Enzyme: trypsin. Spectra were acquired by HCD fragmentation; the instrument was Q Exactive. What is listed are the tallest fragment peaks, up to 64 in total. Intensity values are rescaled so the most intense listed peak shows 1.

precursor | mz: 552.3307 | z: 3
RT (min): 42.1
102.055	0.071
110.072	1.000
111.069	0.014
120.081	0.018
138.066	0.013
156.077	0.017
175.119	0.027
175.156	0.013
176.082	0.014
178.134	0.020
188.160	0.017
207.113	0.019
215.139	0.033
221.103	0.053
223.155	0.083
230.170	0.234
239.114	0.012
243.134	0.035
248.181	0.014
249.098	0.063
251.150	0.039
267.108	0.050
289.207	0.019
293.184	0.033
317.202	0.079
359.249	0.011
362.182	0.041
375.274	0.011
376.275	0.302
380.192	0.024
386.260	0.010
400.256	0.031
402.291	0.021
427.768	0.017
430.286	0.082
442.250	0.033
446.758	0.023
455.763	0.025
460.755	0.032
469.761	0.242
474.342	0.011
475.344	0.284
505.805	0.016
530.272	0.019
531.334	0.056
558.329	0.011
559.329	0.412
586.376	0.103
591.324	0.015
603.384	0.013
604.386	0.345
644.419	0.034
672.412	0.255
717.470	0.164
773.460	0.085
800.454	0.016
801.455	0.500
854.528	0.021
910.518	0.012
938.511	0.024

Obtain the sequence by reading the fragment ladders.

The precursor has m/z 552.3307 and charge 3+, which gives a neutral mass of 1653.970 Da.

y series from the C-terminal end, starting value H2O + H+ (19.018):
y1 376.275: +357.257 = K(+229.16)
y2 475.344: +99.069 = V
y3 604.386: +129.042 = E
y4 717.470: +113.084 = L/I
y5 854.528: +137.058 = H
The last y ion falls 800.45 short of MH+, which corresponds to a gap (residues unknown)

Series: b; read from: N-terminus; start: a proton (1.007):
b1 317.202: +316.195 = S with the terminal +229.16
b2 430.286: +113.084 = L/I
b3 559.329: +129.043 = E
b4 672.412: +113.083 = L/I
b5 801.455: +129.043 = E
b6 938.511: +137.056 = H

(tmt)-SLELEHIEVK(tmt) is the matched peptide, and its calculated mass is 1653.971 Da. The masses do not tell L from I, so that choice is not read from the ladders.

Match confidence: 99%
Identified fragments:
y_1 376.275
y_2 475.344
y_3 604.386
y_4 717.470
y_5 854.528
y_5^2 427.768
b_1 317.202
b_2 430.286
b_3 559.329
b_4 672.412
b_5 801.455
b_6 938.511
b_6^2 469.761
y_1-17 359.249
y_3-18 586.376
b_6-18^2 460.755
a_1 289.207
a_2 402.291
a_3 531.334
a_4 644.419
a_5 773.460
a_6 910.518
internal LE-28 215.139
internal HI-28 223.155
internal EH-28 239.114
internal LE 243.134
internal EH-18 249.098
internal HI 251.150
internal EH 267.108
internal LEH-18 362.182
internal LEH 380.192
immonium E 102.055
immonium H 110.072
whole tag 230.170